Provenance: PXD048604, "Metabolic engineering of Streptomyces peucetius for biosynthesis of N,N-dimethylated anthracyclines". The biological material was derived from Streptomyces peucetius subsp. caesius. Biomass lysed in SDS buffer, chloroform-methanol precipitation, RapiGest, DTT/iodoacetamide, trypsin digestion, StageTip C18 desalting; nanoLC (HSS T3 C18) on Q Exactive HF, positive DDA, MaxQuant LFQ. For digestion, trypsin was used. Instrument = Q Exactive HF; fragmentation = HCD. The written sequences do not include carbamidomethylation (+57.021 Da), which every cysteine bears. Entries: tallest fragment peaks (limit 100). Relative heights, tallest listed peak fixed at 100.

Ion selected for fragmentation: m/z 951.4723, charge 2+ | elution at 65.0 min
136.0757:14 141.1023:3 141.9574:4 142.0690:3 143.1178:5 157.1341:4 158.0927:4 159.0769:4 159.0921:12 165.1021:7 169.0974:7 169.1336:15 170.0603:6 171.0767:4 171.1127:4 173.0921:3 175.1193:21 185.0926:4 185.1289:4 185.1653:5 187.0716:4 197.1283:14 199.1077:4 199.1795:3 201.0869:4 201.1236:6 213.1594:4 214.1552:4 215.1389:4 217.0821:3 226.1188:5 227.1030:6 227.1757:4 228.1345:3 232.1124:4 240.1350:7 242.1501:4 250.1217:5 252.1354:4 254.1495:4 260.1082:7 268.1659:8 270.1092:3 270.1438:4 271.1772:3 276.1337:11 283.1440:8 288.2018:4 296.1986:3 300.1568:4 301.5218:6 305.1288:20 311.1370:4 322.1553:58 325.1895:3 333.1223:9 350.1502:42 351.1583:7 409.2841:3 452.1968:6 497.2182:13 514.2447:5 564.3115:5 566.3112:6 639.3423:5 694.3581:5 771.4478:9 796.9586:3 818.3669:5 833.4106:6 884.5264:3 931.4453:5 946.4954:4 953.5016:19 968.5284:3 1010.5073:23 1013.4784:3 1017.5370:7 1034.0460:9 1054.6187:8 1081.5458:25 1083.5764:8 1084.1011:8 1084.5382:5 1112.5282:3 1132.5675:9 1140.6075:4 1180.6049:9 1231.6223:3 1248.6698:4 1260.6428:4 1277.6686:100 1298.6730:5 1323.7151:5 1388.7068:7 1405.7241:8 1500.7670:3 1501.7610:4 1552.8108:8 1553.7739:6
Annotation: [(175.1193, "y1"), (288.2018, "y2"), (566.3112, "y4"), (1010.5073, "y9"), (1081.5458, "y10"), (1180.6049, "y11"), (1277.6686, "y12"), (639.3423, "y12 2+"), (1405.7241, "y13"), (350.1502, "b2"), (497.2182, "b3"), (158.0927, "y1-NH3"), (271.1772, "y2-NH3"), (1260.6428, "y12-NH3"), (1388.7068, "y13-NH3"), (694.3581, "y13-H2O 2+"), (931.4453, "b8-H2O"), (322.1553, "a2"), (143.1178, "internal VA-CO"), (169.1336, "internal PV-CO"), (171.1127, "internal VA"), (197.1283, "internal PV"), (226.1188, "internal QP"), (228.1345, "internal VAG"), (268.1659, "internal PVA"), (276.1337, "internal FQ"), (283.1440, "internal YF-CO"), (311.1370, "internal YF"), (325.1895, "internal QPV"), (136.0757, "imm. Y"), (159.0921, "imm. W")]
Putative peptide: WYFQPVAGSNSVFMIR
Match probability: 0.99
Mods: none; Chemical formula: C90H128N22O22S; Theoretical neutral mass: 1900.9294 Da; Mass error: +0.3 ppm; Explained intensity: 55%; Backbone bonds with an ion: 9 of 15; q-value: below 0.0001; Residues whose order the peaks leave open: W1-Y2, G8-V12, F13-M14
Likely interfering peptide: SSKPVVLIAEELSPATVDALGPDFEIR [z=3] - y4 564.3115, y7 833.4106, y8 946.4954, y9 1017.5370, y10 1132.5675, y14 1500.7670